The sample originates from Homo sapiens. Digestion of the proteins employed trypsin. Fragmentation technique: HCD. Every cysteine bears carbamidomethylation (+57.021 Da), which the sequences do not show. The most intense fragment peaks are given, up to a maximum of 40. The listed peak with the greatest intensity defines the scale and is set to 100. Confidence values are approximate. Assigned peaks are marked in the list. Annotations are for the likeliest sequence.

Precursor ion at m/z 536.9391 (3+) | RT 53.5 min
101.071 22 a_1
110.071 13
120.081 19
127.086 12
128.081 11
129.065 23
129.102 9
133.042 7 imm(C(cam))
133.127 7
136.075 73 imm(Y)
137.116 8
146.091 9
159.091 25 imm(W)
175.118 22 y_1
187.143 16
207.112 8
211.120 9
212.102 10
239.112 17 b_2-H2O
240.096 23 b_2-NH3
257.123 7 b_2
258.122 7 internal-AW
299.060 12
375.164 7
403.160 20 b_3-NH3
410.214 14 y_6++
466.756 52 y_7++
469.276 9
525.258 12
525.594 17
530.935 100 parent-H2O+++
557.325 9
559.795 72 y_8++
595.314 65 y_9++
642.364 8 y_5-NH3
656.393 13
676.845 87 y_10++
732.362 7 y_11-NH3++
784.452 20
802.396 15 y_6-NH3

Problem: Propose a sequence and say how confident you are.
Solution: QQYAWLCSQLRR (confidence 99%)